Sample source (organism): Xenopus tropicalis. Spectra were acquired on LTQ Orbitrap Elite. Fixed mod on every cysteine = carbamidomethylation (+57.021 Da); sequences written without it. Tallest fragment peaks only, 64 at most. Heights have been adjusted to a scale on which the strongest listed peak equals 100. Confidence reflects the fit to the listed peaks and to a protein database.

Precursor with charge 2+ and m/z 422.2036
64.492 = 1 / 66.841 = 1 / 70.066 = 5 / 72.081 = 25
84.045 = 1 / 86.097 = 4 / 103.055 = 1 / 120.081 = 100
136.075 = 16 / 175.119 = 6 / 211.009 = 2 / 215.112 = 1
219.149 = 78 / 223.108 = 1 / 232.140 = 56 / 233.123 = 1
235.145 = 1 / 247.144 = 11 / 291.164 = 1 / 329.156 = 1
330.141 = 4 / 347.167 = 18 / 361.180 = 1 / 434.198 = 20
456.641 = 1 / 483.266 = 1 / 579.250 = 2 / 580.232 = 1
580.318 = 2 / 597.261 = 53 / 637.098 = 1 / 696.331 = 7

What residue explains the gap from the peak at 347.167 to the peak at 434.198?
Measured gap 87.031 versus residue mass 87.032: a match to serine (S).

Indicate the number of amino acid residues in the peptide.
A total of 7 residues.

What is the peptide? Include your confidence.
FVYSN(deam)GR
Probability correct: 99%

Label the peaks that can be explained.
175.119 = y1; 232.140 = y2; 347.167 = y3; 434.198 = y4; 597.261 = y5; 696.331 = y6; 247.144 = b2; 215.112 = y2-17; 329.156 = y3-18; 330.141 = y3-17; 579.250 = y5-18; 580.232 = y5-17; 219.149 = a2; 72.081 = Imm-V; 120.081 = Imm-F; 136.075 = Imm-Y